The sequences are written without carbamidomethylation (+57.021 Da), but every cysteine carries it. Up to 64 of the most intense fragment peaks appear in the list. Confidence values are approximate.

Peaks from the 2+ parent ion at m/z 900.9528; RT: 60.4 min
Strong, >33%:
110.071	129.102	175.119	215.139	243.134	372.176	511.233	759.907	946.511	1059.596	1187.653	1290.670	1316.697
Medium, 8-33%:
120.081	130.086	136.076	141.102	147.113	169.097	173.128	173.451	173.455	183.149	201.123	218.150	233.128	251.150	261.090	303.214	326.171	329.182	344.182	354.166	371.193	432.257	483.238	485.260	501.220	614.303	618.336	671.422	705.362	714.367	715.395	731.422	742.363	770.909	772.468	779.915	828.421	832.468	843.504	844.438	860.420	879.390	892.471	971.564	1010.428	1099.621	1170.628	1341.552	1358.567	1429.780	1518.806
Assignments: y1 = 175.119, y11 = 1290.670, y12^2+ = 714.367, y13^2+ = 770.909, b2 = 261.090, b4 = 511.233, y12-H2O^2+ = 705.362, a4 = 483.238, H immonium = 110.071, F immonium = 120.081
Shortlist:
- MELHPENLTTFVVDR | 90%
Molecular formula: C79H125N21O25S | Precursor error: +1.9 ppm | Share of listed intensity explained: 20% | Backbone bonds with an ion: 4 of 14 | Protein match: Cyclic dehypoxanthine futalosine synthase (mqnC, A0AA86AMJ4) | Protein positions: 30-44 | Order taken from the database: M1-E2, P5-D14
Probably co-isolated: LETVSNFMMSAEENAK (2+, m/z 900.91): y1 = 147.113, y2 = 218.150, b2 = 243.134, b3 = 344.182, y8 = 879.390, y9 = 1010.428, y12 = 1358.567

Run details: The study's record names Sulfurospirillum multivorans and Sulfurospirillum cavolei NBRC 109482. Cells lysed by bead mill; crude extract run briefly into SDS gel, band excised, reduced, alkylated, trypsin digested, ZipTip desalted; nano-LC C18 90 min gradient, Orbitrap Fusion DDA with HCD. Recorded for this sample: material: cells; extract: crude extract, short SDS gel cleanup. Digestion protease: trypsin. Recorded with HCD fragmentation (instrument: Orbitrap Fusion).